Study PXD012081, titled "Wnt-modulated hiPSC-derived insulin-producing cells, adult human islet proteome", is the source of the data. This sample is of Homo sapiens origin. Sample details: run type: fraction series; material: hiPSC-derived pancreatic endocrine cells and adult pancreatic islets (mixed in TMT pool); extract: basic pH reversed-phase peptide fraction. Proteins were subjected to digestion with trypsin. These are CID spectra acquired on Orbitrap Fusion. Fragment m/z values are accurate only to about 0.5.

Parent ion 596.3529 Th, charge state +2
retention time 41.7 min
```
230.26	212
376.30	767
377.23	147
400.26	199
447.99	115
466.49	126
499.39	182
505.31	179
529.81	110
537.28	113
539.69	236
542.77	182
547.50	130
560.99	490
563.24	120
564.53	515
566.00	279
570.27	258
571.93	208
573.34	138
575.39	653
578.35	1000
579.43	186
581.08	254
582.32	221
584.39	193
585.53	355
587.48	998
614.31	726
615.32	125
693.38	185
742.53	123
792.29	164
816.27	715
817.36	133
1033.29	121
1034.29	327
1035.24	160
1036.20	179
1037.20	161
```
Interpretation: (+229.16)-GLVDSDK(+229.16) 60%; or (+229.16)-AVVDSDK(+229.16) 35%
Neutral mass: 1190.691 Da
Peak assignments, taking the likeliest candidate:
376.30,y1
578.35,y3
693.38,y4
400.26,b2
499.39,b3
614.31,b4
587.48,p-H2O 2+
377.23,y1 M+1
579.43,y3 M+1
615.32,b4 M+1